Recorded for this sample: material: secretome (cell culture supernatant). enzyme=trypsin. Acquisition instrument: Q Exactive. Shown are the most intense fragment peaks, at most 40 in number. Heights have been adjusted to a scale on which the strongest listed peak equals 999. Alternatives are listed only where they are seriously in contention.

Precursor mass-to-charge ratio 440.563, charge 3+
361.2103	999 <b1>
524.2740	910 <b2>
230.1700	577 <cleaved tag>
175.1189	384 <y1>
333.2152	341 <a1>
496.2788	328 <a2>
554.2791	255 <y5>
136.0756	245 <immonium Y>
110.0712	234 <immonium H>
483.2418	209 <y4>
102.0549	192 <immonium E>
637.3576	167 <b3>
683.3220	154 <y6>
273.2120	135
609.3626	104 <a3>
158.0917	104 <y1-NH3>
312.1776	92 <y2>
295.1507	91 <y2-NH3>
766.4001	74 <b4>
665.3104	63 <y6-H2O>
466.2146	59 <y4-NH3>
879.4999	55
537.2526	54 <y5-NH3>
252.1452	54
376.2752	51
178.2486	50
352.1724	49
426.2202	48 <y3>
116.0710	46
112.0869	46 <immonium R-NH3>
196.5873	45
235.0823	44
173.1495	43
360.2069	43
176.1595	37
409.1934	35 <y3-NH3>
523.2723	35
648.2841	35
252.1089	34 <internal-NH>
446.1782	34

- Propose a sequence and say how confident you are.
  1. (+229.16)-MYIEAGNHR - 0.99